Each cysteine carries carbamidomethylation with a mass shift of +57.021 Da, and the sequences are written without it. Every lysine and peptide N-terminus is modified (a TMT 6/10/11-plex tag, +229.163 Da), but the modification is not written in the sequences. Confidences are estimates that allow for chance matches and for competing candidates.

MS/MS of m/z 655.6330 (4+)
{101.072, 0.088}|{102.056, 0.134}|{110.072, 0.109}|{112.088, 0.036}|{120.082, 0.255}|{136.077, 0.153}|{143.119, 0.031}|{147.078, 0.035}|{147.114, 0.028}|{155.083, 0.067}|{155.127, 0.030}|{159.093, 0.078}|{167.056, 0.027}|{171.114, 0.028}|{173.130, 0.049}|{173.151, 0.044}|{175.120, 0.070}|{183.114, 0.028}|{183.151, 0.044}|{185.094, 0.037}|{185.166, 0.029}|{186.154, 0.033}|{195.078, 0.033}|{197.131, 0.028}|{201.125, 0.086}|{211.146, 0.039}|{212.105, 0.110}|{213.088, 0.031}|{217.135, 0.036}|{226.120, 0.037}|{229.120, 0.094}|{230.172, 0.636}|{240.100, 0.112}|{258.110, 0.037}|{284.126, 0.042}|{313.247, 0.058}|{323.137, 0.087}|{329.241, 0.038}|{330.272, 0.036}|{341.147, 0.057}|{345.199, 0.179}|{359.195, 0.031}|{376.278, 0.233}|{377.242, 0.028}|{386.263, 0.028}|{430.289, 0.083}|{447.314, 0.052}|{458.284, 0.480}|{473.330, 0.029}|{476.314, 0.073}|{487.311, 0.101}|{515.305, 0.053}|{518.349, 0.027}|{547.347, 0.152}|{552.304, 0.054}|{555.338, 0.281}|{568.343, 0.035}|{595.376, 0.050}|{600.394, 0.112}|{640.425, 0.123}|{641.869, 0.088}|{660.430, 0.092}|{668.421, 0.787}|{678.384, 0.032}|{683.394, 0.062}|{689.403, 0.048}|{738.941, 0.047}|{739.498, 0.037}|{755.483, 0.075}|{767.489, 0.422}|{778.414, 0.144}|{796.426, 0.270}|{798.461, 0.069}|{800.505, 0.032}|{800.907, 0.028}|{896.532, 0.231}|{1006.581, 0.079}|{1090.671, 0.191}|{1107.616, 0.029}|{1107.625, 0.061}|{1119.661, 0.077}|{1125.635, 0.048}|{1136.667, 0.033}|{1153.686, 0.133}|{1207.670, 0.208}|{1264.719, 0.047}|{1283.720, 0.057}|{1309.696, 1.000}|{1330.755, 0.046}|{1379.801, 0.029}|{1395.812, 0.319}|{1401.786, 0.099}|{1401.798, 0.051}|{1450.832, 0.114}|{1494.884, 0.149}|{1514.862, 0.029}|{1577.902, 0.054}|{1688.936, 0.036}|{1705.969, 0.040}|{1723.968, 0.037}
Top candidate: DIPIVEQTVLEKP(+15.99)FCK
Confidence in the match: more likely than not
Ions assigned:
b4+: 668.421
intact tag: 230.172
b2+: 458.284
b5+: 767.489
y7+: 1395.812
b3+: 555.338
y4+: 796.426
imm(F): 120.082
y1+: 376.278
b6+: 896.532
b1+: 345.199
y8+: 1494.884
y4-H2O+: 778.414
imm(E): 102.056
y5+: 1153.686
a4+: 640.425
int. LEK: 600.394
int. EQ-H2O: 240.100
int. EK: 487.311
int. VE: 229.120
imm(Q): 101.072
y6++: 641.869
int. TV: 201.125
a2+: 430.289
b7-H2O+: 1006.581
b8-H2O+: 1107.625
int. TV-CO: 173.130
y7-H2O++: 689.403
b8+: 1125.635
y6-H2O+: 1264.719
y8-H2O++: 738.941
int. IP-CO: 183.151
y10-H2O+: 1705.969
int. IP: 211.146
int. EQ: 258.110
a5+: 739.498
y5-NH3+: 1136.667
int. TV-H2O: 183.114

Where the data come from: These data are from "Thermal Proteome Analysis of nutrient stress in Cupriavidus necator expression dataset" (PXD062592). The sample under study is from Cupriavidus necator H16. Recorded for this sample: strain: H16; material: cells. Proteins were digested with trypsin. Recorded on Q Exactive. Fragment m/z values are singly charged equivalents where a charge could be assigned, and as recorded otherwise.